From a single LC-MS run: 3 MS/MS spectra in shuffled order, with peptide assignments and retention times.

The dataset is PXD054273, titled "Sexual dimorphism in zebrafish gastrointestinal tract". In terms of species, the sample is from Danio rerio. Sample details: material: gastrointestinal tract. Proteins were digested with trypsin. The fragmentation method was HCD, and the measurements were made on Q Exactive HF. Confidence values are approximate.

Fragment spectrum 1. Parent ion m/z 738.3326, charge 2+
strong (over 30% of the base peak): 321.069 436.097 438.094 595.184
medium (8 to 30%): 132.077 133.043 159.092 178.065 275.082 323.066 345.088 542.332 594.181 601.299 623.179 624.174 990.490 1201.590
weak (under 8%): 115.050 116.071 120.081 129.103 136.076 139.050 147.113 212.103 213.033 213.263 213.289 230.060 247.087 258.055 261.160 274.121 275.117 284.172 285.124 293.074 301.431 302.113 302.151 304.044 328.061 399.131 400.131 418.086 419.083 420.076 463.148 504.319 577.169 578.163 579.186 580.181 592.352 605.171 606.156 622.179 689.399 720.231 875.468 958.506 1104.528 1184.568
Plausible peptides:
- NC(+57.02)PNN(+0.98)GEFPNALK: very high
Annotation: y1+ (147.113), y5+ (542.332), y6+ (689.399), y8+ (875.468), y9+ (990.490), y10+ (1104.528), y11+ (1201.590), y11++ (601.299), b2+ (275.082), y1-H2O+ (129.103), y11-NH3+ (1184.568), b2-NH3+ (258.055), a2+ (247.087), F immonium (120.081), C(cam) immonium (133.043)
RT (min): 33.0

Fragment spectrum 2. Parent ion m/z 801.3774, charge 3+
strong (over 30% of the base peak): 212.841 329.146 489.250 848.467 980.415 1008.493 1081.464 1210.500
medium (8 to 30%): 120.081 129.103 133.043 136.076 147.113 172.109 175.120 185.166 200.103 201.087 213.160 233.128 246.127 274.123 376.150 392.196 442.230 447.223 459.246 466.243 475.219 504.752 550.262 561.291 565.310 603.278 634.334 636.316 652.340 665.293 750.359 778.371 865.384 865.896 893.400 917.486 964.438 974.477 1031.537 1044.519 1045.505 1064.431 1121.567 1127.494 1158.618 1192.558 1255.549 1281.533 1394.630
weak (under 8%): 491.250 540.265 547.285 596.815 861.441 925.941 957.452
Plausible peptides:
- INTHVSPVC(+57.02)LAETN(+0.98)DNFPGGMK: very high
Annotation: y1+ (147.113), y4+ (392.196), y5+ (489.250), y6+ (636.316), y7+ (750.359), y8+ (865.384), y9+ (980.415), y10+ (1081.464), y11+ (1210.500), y12+ (1281.533), y13+ (1394.630), b4+ (466.243), b5+ (565.310), b6+ (652.340), b8+ (848.467), b9+ (1008.493), b9++ (504.752), b10+ (1121.567), b10++ (561.291), b11++ (596.815), b17++ (957.452), y1-H2O+ (129.103), y10-NH3+ (1064.431), b6-H2O+ (634.334), AE internal (201.087), C(+57.02)L-CO internal (246.127), C(+57.02)L internal (274.123), F immonium (120.081), C(cam) immonium (133.043)
RT (min): 60.3

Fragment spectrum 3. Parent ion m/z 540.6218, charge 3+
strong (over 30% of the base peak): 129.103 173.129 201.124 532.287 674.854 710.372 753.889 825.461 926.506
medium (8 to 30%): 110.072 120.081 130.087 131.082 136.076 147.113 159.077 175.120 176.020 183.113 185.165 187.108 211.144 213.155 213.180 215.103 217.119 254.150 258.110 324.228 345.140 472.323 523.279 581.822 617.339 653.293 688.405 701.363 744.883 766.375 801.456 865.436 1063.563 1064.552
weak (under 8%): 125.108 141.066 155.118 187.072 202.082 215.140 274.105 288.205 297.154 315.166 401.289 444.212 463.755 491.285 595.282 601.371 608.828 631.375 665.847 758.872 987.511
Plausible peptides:
- LSADAVHTHSEALLR: very high
Annotation: y1+ (175.120), y2+ (288.205), y3+ (401.289), y4+ (472.323), y5+ (601.371), y6+ (688.405), y7+ (825.461), y8+ (926.506), y8++ (463.755), y9+ (1063.563), y9++ (532.287), y10++ (581.822), y11++ (617.339), y12++ (674.854), y13++ (710.372), y14++ (753.889), b2+ (201.124), y9-H2O++ (523.279), y11-NH3++ (608.828), y12-H2O++ (665.847), y13-H2O++ (701.363), y14-H2O++ (744.883), b2-H2O+ (183.113), b3-H2O+ (254.150), a2+ (173.129), SA-CO internal (131.082), SA-H2O internal (141.066), SA internal (159.077), AD internal (187.072), ADA internal (258.110), SAD internal (274.105), SADA internal (345.140), H immonium (110.072)
RT (min): 26.0